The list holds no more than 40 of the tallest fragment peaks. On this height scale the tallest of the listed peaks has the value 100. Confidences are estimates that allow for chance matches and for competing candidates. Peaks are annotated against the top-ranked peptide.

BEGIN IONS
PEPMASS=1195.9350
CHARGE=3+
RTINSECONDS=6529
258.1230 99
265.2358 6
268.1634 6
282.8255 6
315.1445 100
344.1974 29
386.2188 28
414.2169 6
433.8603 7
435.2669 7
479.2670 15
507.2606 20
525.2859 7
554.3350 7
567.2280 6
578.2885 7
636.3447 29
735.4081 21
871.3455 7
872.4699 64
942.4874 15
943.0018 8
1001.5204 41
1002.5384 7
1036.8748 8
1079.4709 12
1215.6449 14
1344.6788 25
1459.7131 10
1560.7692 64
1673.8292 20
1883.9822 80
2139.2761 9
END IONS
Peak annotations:
258.1230: b2
315.1445: b3
344.1974: int. PVF
386.2188: a4
414.2169: b4
435.2669: y3
507.2606: int. PVFY
554.3350: int. PIPVF
636.3447: y5
735.4081: y6
872.4699: y7
942.4874: y16++
1001.5204: y8
1215.6449: y10
1344.6788: y11
1459.7131: y12
1560.7692: y13
1673.8292: y14
1883.9822: y16
Top candidate: AWGVPIPVFYAENEEPIITDETIEHVSNLFR
Confidence in the match: 90%
Mods: none; Calculated monoisotopic mass: 3584.7828 Da; Explained intensity: 86%; Bond coverage: 14 of 30; Order not shown by the fragments: A1-W2, P5-E15, P16-I17, T22-I23, S27-N28, L29-R31

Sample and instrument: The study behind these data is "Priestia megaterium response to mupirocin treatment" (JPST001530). Origin (species): Priestia megaterium NBRC 15308 = ATCC 14581. Sample details: strain: NBRC 15308 (ATCC 14581). The protease used was trypsin. Recorded on Q Exactive.